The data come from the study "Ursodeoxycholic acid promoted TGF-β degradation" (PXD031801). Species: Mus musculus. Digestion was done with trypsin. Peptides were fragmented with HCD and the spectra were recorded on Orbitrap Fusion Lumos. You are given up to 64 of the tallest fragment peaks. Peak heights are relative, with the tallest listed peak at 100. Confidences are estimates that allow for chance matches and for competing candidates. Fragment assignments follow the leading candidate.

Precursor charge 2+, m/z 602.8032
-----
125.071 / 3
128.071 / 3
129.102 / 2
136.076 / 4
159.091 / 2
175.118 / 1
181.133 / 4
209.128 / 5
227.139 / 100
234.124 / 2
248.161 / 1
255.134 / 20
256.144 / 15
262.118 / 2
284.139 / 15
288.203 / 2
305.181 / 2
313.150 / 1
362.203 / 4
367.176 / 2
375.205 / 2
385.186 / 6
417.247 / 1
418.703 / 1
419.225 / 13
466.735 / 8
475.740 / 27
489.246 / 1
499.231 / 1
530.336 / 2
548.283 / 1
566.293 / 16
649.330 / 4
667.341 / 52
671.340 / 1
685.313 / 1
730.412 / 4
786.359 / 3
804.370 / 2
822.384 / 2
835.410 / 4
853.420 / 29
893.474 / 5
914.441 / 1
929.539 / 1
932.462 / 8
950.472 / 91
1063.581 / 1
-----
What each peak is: 248.161: y2 | 305.181: y3 | 362.203: y4 | 419.225: y5 | 566.293: y6 | 667.341: y7 | 853.420: y8 | 950.472: y9 | 475.740: y9++ | 255.134: b2 | 129.102: y1-H2O | 548.283: y6-H2O | 649.330: y7-H2O | 835.410: y8-H2O | 418.703: y8-NH3++ | 932.462: y9-H2O | 466.735: y9-H2O++ | 128.071: a1 | 227.139: a2 | 256.144: internal-PW-CO | 262.118: internal-FGG | 284.139: internal-PW | 367.176: internal-PWT-H2O | 385.186: internal-PWT | 159.091: imm W
Top hit: [Delta:H(2)C(2)]-EVPWTFGGGTK
ID confidence: fairly high
Modified residues: an acetaldehyde adduct on the N-terminus | Calculated mass: 1203.5924 Da | Precursor error: -0.5 ppm | Share of listed intensity explained: 89% | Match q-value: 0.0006 | Order not shown by the fragments: E1-V2, T10-K11